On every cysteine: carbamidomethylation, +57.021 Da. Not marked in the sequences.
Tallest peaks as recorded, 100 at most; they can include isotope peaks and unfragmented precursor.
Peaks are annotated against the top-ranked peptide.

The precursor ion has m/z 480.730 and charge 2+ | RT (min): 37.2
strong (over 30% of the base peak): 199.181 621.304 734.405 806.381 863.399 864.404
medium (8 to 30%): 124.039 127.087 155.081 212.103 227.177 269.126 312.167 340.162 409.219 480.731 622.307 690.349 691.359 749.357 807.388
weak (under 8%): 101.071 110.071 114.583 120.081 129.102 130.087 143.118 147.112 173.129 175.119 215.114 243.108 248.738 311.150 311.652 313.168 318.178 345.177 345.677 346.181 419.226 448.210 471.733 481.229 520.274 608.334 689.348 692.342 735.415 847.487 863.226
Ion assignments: 175.119 y1 +R, 409.219 y3 +FS, 621.304 y5 +PD, 311.150 y5(2+), 692.342 y6 +A, 749.357 y7 +G, 806.381 y8 +G, 863.399 y9 +G, 155.081 b2 +PG, 212.103 b3 +G, 269.126 b4 +G, 340.162 b5 +A, 127.087 a2, 312.167 a5, 471.733 parent-H2O(2+), 480.731 parent(2+), 243.108 internal GGGA, 120.081 imm F, 313.168 a5 isotope, 481.229 parent(2+) isotope, 622.307 y5 isotope, 807.388 y8 isotope, 864.404 y9 isotope
Call: PGGGAPDFSR (prob. 99%)
Modified residues: none | Molecular formula: C41H61N13O14 | Monoisotopic mass: 959.4461 Da | Matched intensity: 66% | Bond coverage: 7 of 9 | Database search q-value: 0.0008 | Protein match: Uncharacterized protein (RvY_00726-1, A0A1D1UE82) | Protein positions: 39-48

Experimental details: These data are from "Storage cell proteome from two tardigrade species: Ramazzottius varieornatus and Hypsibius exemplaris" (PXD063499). The study covers Ramazzottius varieornatus and Hypsibius exemplaris. Sample details: material: storage cells; treatment: starved 48 h. Proteolytic enzyme: trypsin. The measurements used Orbitrap Exploris 480 as the mass spectrometer and HCD for fragmentation.